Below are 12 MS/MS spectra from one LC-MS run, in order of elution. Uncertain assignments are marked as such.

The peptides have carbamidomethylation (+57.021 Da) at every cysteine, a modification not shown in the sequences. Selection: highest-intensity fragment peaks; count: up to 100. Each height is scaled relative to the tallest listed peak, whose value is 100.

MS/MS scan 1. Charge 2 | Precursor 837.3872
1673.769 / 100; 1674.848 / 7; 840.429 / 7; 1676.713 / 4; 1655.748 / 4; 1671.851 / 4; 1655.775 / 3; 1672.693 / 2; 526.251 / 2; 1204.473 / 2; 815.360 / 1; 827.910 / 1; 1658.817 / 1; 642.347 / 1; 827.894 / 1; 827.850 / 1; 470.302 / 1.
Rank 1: KEIVGDNYNDYSEK
Match probability: 0.60
Competing matches: anything else (0.40)
Annotation: 1673.769 precursor, 526.251 y4, 1204.473 y10, 642.347 b6, 470.302 b4

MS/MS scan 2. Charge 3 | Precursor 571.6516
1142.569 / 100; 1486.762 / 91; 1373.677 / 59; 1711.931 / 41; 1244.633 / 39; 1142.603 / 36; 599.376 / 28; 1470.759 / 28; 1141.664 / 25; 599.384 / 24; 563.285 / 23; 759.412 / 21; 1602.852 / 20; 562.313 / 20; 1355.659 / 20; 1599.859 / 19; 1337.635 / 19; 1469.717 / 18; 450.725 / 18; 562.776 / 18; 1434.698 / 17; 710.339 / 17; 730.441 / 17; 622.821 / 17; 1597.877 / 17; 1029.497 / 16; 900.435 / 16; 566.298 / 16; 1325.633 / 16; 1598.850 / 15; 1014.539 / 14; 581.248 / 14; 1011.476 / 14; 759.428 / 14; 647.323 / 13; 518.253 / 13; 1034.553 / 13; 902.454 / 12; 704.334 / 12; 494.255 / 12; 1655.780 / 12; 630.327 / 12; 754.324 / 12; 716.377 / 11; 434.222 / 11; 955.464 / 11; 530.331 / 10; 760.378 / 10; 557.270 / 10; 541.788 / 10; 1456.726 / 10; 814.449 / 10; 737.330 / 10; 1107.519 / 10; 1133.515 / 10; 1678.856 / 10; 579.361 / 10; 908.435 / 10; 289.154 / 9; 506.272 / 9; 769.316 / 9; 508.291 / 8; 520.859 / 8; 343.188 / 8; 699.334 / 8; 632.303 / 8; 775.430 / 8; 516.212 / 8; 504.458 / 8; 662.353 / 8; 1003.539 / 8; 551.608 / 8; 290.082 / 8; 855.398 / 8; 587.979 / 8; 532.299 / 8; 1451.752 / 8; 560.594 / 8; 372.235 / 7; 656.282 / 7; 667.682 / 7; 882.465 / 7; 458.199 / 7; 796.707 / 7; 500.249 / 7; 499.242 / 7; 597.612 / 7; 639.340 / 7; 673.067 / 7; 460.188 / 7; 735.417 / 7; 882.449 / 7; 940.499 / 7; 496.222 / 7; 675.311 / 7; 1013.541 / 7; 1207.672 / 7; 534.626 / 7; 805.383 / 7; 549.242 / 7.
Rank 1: LLIENGADKNIKDNR
Match probability: 0.90
Mass error: +6.6 ppm | Share of listed intensity explained: 18% | Cleavages seen: 5 of 14 | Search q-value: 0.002 | Organism: Chryseobacterium nematophagum | Residues whose order the peaks leave open: N5-K9, N10-R15
Annotation: 1486.762 y13, 1373.677 y12, 1244.633 y11, 759.412 y6, 1355.659 y12-H2O, 1599.859 y14, 622.821 y11^2

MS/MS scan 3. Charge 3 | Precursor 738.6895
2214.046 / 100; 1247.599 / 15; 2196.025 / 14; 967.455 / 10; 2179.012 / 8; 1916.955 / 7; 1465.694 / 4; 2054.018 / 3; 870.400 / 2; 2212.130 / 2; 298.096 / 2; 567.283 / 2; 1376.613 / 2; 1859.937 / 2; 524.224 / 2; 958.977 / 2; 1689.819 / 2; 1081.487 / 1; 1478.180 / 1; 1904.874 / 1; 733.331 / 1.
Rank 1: CHGGIVLTASHNPPEYNGYK
Match probability: 0.90
Mass error: +6.4 ppm | Share of listed intensity explained: 83% | Cleavages seen: 9 of 19 | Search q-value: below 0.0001 | Residues whose order the peaks leave open: G4-I5, V6-T8, A9-H11, P14-G18, Y19-K20
Annotation: 2214.046 precursor, 1247.599 b12, 967.455 y8, 1916.955 y18, 2054.018 y19, 870.400 y7, 298.096 b2, 567.283 b11^2, 1376.613 y12, 1859.937 y17, 958.977 y18^2, 1689.819 y15, 1081.487 y9, 1904.874 b18

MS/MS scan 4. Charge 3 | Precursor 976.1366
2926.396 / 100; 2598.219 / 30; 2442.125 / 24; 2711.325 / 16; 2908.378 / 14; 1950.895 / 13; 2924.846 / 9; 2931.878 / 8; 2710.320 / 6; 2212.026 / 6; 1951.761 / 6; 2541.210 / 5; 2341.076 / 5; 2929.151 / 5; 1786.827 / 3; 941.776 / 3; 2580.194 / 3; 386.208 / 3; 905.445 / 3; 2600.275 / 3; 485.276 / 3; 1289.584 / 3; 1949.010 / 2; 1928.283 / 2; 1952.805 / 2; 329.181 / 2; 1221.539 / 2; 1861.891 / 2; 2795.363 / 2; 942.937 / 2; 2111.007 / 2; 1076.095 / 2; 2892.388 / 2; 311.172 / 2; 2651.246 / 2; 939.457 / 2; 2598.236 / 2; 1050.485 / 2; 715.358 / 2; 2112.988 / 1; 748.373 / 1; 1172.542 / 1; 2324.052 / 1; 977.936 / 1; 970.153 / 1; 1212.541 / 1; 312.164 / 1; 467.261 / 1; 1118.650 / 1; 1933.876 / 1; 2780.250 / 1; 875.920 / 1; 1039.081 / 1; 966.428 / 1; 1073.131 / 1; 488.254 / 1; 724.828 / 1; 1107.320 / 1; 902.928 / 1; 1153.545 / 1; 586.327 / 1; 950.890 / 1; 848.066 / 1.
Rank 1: NTIGVTETNLGIHEGTPEEGEKNTEEK
Match probability: 0.90
Mass error: +1.4 ppm | Share of listed intensity explained: 65% | Cleavages seen: 11 of 26 | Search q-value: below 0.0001 | Organism: Chryseobacterium nematophagum | Residues whose order the peaks leave open: N1-T2, N9-T16, P17-E21, K22-E25
Annotation: 2926.396 precursor, 2598.219 y24, 2442.125 y22, 2711.325 y25, 2212.026 y20, 2541.210 y23, 2341.076 y21, 2580.194 y24-H2O, 386.208 b4, 485.276 b5, 1289.584 y11, 329.181 b3, 2795.363 y26-NH3, 2111.007 y19, 311.172 b3-H2O, 2651.246 b25, 715.358 b7, 748.373 y6, 2324.052 y21-NH3, 1212.541 y22-H2O^2, 467.261 b5-H2O, 2780.250 b26, 586.327 b6

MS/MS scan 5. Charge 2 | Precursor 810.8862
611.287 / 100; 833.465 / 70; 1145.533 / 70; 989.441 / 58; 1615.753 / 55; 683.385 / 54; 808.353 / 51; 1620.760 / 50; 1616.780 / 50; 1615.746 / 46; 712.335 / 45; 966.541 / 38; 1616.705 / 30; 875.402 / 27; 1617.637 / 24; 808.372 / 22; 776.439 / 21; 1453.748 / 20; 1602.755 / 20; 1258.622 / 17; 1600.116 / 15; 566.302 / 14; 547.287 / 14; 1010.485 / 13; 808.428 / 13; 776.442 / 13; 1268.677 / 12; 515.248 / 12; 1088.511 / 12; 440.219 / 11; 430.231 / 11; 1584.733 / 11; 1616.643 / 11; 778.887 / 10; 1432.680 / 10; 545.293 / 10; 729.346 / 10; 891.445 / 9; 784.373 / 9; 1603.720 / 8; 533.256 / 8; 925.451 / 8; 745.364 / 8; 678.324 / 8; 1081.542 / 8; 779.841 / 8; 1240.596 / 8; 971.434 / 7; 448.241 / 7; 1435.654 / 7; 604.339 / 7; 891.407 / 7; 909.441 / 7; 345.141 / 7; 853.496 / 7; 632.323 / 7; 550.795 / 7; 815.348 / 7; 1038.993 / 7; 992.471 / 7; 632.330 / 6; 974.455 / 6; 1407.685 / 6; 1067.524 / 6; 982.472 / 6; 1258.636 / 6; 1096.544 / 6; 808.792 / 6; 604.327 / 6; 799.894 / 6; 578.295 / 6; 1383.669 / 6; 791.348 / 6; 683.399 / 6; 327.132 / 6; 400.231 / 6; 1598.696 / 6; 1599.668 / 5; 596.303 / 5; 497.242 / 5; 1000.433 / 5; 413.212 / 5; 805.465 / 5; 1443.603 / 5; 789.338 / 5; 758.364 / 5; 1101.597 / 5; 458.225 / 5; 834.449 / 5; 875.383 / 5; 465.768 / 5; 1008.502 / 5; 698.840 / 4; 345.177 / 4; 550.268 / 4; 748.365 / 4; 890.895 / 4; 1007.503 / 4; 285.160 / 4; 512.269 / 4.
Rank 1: TSSSLGVNYTPYM[Oxidation]GK
Match probability: 0.99
Mass error: +4.8 ppm | Share of listed intensity explained: 36% | Cleavages seen: 8 of 14 | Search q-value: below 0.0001 | Organism: Chryseobacterium nematophagum | Residues whose order the peaks leave open: T1-S2, P11-K15
Annotation: 611.287 y5, 1145.533 y10, 989.441 y8, 1620.760 precursor, 712.335 y6, 875.402 y7, 1258.622 y11, 547.287 y5-CH4SO, 1010.485 b10, 515.248 b6-H2O, 1088.511 y9, 778.887 precursor-CH4SO^2, 1432.680 y13, 729.346 b8-NH3, 533.256 b6, 1081.542 y10-CH4SO, 1240.596 y11-H2O, 971.434 y8-H2O, 909.441 b9, 345.141 b4-H2O, 632.323 b7, 992.471 b10-H2O, 604.327 a7, 458.225 b5-H2O, 345.177 int(SSLG)

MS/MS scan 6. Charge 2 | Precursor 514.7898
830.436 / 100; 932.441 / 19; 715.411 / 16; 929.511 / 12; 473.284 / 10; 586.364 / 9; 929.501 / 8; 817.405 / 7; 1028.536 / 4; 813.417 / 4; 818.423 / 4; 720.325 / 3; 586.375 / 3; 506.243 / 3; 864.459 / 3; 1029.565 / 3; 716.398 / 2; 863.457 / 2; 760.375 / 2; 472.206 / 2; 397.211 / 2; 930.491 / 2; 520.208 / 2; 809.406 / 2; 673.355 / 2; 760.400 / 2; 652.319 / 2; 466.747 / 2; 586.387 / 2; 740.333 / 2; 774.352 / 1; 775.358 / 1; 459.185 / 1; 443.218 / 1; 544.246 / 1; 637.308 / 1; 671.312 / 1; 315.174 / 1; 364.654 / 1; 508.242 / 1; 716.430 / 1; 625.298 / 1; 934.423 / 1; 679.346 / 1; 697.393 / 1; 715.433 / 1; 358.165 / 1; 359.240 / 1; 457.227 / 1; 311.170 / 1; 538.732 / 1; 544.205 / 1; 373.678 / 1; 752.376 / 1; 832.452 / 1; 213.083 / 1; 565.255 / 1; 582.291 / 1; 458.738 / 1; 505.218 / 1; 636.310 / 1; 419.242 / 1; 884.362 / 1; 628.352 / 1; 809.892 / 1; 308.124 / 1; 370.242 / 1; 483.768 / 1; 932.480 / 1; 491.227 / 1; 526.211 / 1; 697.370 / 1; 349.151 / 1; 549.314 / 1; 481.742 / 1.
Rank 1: VVDEINALR
Match probability: 0.99
Mass error: -1.1 ppm | Share of listed intensity explained: 54% | Cleavages seen: 6 of 8 | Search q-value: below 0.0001 | Residues whose order the peaks leave open: A7-R9
Annotation: 830.436 y7, 715.411 y6, 473.284 y4, 586.364 y5, 929.501 y8, 813.417 y7-NH3, 472.206 int(DEIN), 652.319 b6-H2O, 443.218 b4, 697.393 y6-H2O, 359.240 y3, 457.227 int(VDEI)

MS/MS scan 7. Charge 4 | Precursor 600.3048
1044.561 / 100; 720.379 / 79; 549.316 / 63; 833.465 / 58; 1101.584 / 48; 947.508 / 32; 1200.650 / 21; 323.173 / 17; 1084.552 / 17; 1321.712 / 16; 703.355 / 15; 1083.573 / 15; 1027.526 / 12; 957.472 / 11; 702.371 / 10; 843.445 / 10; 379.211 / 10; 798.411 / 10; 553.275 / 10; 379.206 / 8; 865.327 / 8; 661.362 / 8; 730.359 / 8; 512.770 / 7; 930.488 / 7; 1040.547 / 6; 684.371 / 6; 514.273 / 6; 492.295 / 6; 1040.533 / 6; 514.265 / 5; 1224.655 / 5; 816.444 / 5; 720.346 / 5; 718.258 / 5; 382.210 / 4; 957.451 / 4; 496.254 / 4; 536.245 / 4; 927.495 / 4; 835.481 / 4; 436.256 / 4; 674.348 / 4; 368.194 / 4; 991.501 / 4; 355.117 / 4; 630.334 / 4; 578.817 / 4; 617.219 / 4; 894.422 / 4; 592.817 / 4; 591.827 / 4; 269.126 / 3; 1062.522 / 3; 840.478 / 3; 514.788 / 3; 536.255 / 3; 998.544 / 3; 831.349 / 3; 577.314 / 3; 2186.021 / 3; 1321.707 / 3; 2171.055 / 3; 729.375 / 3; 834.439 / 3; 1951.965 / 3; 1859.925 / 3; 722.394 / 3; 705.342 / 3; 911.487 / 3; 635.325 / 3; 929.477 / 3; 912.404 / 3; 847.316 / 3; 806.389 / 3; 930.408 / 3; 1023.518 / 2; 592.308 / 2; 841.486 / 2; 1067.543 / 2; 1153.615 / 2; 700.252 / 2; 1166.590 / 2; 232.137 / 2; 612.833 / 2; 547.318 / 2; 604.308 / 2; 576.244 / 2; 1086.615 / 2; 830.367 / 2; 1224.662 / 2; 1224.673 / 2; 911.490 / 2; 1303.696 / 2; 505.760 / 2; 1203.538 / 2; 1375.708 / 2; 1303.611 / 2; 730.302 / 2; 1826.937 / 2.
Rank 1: VIGCHFDTFPAIEINHESALK
Match probability: 0.90
Mass error: +4.7 ppm | Share of listed intensity explained: 9% | Cleavages seen: 10 of 20 | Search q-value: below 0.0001 | Residues whose order the peaks leave open: V1-I2, G3-T8, E17-K21
Annotation: 1321.712 y12, 798.411 y7, 661.362 y12^2, 684.371 y6, 1040.533 y9, 1224.655 y11, 577.314 y10^2, 2186.021 y19, 1951.965 y17-NH3, 912.404 b8-H2O, 930.408 b8, 1023.518 y9-NH3, 1153.615 y10, 612.833 y11^2, 547.318 y5, 604.308 y11-NH3^2, 911.490 y8, 1303.696 y12-H2O

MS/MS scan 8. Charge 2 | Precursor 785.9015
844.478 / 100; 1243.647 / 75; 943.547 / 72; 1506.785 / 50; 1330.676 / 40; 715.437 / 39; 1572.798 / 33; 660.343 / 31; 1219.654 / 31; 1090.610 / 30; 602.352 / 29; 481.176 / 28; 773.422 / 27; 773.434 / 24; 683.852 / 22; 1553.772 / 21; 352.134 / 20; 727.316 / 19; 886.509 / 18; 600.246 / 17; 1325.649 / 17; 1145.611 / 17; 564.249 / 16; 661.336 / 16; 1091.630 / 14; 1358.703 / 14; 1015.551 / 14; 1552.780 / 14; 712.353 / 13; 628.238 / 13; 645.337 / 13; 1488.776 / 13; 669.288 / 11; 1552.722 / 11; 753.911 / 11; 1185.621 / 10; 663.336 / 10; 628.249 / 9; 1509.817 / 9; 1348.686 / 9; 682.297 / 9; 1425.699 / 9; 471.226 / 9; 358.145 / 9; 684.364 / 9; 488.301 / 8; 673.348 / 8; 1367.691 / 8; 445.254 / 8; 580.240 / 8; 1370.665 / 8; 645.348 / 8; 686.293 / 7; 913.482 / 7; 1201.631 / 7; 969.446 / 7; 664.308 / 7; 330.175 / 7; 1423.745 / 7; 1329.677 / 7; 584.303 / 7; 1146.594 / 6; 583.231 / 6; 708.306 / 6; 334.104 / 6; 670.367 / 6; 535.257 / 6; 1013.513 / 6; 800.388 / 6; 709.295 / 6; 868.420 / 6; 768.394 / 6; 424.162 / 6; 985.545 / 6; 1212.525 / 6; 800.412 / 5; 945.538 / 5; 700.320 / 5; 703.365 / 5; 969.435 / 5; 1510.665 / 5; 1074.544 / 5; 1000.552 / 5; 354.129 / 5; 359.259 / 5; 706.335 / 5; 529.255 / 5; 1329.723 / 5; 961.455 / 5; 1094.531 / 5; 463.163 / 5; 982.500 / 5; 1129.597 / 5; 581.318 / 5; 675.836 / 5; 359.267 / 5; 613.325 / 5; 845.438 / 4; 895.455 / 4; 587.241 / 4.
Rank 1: FGM[Oxidation]EFVELNELVK
Match probability: 0.99
Mass error: +8.6 ppm | Share of listed intensity explained: 38% | Cleavages seen: 10 of 12 | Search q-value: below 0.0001 | Organism: Chryseobacterium nematophagum | Residues whose order the peaks leave open: L11-K13
Annotation: 844.478 y7, 943.547 y8, 715.437 y6, 1219.654 y10, 1090.610 y9, 602.352 y5, 481.176 b4, 683.852 y11^2, 352.134 b3, 727.316 b6, 600.246 a5, 564.249 b5-CH4SO, 712.353 y12^2, 628.238 b5, 1348.686 y11-H2O, 488.301 y4, 1201.631 y10-H2O, 709.295 b6-H2O, 1212.525 b10, 703.365 y12-H2O^2, 969.435 b8, 463.163 b4-H2O, 359.267 y3

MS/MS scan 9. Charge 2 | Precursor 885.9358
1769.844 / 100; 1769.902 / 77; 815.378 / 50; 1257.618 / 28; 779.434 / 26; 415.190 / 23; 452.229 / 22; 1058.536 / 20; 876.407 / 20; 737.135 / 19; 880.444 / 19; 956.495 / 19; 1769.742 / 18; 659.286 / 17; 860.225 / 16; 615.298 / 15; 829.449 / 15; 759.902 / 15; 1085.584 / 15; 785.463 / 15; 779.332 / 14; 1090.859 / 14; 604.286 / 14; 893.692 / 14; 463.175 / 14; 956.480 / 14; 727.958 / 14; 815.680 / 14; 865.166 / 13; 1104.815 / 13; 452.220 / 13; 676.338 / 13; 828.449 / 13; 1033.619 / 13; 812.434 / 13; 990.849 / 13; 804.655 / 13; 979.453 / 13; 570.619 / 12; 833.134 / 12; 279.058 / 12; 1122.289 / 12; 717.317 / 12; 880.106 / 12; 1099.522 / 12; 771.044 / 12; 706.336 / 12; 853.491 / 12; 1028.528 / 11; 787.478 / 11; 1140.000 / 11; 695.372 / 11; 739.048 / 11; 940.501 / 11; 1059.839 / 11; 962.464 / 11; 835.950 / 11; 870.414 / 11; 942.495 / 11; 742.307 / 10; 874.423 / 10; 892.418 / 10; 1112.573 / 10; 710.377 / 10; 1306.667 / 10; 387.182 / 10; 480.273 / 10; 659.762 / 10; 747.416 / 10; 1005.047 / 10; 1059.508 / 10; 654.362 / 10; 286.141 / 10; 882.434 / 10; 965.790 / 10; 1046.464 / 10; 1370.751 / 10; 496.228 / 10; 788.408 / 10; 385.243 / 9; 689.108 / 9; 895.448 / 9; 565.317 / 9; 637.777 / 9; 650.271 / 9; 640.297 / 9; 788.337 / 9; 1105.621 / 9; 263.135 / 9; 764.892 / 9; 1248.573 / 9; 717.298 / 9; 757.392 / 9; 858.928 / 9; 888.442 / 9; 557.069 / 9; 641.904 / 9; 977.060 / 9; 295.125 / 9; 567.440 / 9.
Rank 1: DLGEVTEAYVEIYNR
Match probability: 0.90
Mass error: +5.6 ppm | Share of listed intensity explained: 14% | Cleavages seen: 7 of 14 | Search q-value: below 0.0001 | Organism: Chryseobacterium nematophagum | Residues whose order the peaks leave open: D1-G3, E7-A8, Y9-E11, Y13-R15
Annotation: 815.378 b8, 1257.618 y10, 415.190 b4, 452.229 y3, 615.298 b6, 956.480 y7, 676.338 y5-H2O, 1059.508 b10-H2O, 286.141 b3, 565.317 y4

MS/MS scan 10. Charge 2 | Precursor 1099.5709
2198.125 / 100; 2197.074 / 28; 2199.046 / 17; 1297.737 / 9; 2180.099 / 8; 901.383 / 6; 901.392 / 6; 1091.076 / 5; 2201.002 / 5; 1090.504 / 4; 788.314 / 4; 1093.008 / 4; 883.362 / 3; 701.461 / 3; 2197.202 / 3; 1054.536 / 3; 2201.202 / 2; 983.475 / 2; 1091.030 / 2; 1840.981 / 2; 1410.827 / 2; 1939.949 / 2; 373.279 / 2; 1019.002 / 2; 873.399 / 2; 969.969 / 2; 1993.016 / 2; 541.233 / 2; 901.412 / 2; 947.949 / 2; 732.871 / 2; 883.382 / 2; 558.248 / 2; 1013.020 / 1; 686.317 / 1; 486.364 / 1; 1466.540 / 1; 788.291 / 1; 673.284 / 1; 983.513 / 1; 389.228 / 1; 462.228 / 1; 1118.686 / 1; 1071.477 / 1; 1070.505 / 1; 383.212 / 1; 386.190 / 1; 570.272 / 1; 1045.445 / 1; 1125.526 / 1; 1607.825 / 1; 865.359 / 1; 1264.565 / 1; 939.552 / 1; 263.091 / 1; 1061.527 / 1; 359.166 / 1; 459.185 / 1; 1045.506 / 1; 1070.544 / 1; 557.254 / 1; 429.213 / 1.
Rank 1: NGSVAEDDLPQEELTNIILK
Match probability: 0.90
Mass error: +7.2 ppm | Share of listed intensity explained: 52% | Cleavages seen: 9 of 19 | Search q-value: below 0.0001 | Organism: Chryseobacterium nematophagum | Residues whose order the peaks leave open: N1-V4, P10-L14, T15-N16, I18-K20
Annotation: 2198.125 precursor, 1297.737 y11, 901.392 b9, 788.314 b8, 701.461 y6, 1091.030 precursor-NH3^2, 1840.981 y16, 1410.827 y12, 373.279 y3, 873.399 a9, 541.233 b6-NH3, 883.382 b9-H2O, 558.248 b6, 486.364 y4, 673.284 b7, 429.213 b5

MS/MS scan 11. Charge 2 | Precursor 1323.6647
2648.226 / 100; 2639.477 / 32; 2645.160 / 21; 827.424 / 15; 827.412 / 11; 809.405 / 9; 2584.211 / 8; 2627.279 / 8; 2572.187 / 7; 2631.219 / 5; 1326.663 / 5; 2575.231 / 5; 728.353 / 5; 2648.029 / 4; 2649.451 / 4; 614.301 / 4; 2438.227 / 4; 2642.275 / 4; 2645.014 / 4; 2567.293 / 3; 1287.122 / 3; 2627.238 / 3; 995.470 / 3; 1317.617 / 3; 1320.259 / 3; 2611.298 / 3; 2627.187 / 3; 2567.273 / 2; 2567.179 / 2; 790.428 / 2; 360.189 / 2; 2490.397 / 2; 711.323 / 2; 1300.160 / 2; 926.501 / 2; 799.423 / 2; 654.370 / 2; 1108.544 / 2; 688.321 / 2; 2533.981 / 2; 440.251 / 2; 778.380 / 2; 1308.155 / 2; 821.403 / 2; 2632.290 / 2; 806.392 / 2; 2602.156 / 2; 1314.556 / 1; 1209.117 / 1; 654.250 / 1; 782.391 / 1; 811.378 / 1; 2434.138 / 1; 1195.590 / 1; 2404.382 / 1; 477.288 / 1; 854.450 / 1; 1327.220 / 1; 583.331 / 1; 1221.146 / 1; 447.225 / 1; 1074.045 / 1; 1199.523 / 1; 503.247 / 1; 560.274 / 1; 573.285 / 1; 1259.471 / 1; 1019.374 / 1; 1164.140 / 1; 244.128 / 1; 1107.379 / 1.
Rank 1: ELEELNVPGEIVESLSSSEESITR
Match probability: 0.90
Mass error: +8.6 ppm | Share of listed intensity explained: 12% | Cleavages seen: 7 of 23 | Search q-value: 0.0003 | Organism: Bos taurus | Residues whose order the peaks leave open: E1-L5, P8-E13, S18-R24
Annotation: 827.412 b7, 809.405 b7-H2O, 728.353 b6, 614.301 b5, 995.470 y9, 711.323 b6-NH3, 799.423 a7, 1108.544 y10, 821.403 y7, 1195.590 y11

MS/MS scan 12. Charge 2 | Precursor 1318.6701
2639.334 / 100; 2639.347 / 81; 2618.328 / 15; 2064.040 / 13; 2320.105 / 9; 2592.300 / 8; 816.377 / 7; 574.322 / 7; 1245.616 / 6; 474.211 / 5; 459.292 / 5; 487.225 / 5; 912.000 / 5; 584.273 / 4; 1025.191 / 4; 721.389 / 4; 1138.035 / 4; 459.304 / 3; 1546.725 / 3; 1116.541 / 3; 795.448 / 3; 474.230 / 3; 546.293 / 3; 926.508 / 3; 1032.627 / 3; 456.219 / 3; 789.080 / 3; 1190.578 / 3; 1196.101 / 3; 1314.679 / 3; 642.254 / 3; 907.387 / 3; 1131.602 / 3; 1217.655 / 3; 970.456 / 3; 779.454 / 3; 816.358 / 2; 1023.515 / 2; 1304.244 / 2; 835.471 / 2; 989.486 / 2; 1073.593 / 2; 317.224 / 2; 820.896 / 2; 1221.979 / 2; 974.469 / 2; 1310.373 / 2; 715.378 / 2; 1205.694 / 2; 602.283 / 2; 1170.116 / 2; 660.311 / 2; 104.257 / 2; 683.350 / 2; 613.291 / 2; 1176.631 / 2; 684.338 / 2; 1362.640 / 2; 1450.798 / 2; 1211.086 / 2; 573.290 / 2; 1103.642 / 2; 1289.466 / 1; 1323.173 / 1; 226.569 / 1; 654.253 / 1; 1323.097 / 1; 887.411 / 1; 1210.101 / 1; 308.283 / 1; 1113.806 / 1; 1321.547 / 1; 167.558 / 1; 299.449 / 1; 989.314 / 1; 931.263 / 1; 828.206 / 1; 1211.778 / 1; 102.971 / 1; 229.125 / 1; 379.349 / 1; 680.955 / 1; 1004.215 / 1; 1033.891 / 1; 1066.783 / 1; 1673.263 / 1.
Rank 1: TGSEVVGADATSIEDLEKLFDAAVAK
Match probability: 0.90
Mass error: +1.1 ppm | Share of listed intensity explained: 19% | Cleavages seen: 12 of 25 | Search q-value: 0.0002 | Organism: Chryseobacterium nematophagum | Residues whose order the peaks leave open: T1-S3, G7-D9, T11-L19
Annotation: 2064.040 y20, 2320.105 b23, 816.377 b9, 574.322 y6, 1245.616 b25^2, 474.211 b5, 459.292 y5, 721.389 y7, 1116.541 b22-NH3^2, 1196.101 y23^2, 1131.602 y22^2, 970.456 b11-H2O, 1023.515 b20-NH3^2, 1073.593 y10-H2O, 317.224 y3, 573.290 b6, 887.411 b10, 1210.101 b24^2

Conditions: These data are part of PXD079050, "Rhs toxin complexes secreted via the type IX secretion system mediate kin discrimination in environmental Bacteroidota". The material is from Chryseobacterium nematophagum. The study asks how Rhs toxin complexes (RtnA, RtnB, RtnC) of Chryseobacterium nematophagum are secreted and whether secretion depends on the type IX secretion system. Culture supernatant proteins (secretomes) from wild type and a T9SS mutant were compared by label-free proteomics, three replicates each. Experimental condition: material: culture supernatant (secreted proteins); time: overnight culture; extract: TCA precipitation. The protein sample was treated with trypsin for digestion. The instrument was timsTOF HT.